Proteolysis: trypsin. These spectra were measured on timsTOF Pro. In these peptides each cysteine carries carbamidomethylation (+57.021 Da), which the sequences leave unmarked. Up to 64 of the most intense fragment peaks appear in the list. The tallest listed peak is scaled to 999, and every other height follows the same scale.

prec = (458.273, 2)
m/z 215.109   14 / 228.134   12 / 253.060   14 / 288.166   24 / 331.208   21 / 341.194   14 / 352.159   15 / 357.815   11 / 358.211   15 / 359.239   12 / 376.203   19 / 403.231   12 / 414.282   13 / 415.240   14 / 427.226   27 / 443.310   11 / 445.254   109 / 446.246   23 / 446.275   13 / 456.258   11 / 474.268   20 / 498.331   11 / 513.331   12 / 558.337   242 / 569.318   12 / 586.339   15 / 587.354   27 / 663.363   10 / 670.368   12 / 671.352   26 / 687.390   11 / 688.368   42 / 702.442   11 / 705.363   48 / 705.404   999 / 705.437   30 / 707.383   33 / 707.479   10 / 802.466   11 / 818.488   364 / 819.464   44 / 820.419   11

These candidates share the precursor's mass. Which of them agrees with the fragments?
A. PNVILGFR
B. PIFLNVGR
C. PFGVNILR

Answer: B
Matched fragment ions of the b and y series: 1 for A, 6 for B and 1 for C.

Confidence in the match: 99%
Interpreted peaks: {"y6": 705.404, "y7": 818.488, "y5": 558.337, "y4": 445.254, "y3": 331.208, "int FLNV": 474.268, "b3": 358.211, "int LN": 228.134}